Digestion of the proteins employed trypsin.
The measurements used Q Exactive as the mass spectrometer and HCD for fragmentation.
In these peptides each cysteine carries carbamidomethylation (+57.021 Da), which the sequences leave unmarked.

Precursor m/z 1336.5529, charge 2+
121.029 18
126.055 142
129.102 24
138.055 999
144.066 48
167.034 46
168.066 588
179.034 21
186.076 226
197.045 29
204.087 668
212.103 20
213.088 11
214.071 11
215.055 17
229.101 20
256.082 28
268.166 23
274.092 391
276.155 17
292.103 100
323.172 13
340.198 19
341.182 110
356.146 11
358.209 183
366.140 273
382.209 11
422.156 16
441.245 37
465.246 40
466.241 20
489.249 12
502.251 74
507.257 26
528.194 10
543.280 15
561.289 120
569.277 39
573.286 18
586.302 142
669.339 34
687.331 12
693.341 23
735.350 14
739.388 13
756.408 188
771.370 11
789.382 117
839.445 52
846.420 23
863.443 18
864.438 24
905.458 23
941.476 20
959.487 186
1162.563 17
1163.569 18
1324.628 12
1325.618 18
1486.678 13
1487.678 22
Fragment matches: 358.209 y3; 489.249 y4; 586.302 y5; 268.166 b3; 129.102 y1-H2O; 340.198 y3-H2O; 341.182 y3-NH3; 569.277 y5-NH3; 138.055 ox HexNAc fragment; 144.066 ox HexNAc fragment; 168.066 ox HexNAc-2H2O; 186.076 ox HexNAc-H2O; 204.087 ox HexNAc; 274.092 ox NeuAc-H2O; 292.103 ox NeuAc; 366.140 ox HexHexNAc; 528.194 ox Hex2HexNAc; 756.408 Y0; 959.487 Y1; 1162.563 Y2; 1324.628 Y3; 1486.678 Y4; 212.103 int. PN; 229.101 int. PM; 1163.569 Y2 isotope; 1487.678 Y4 isotope
Likeliest peptide: GIPMPN[Glycan:HexNAc4Hex5NeuAc1]K selected as M+2 (fairly high, 90%)
Modified residues: an N-glycan of composition HexNAc4Hex5NeuAc1 on N6 | Intensity explained: 79% | Bond coverage: 3 of 6 | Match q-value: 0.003 | Neutral mass: 2671.091 Da (M+2 peak)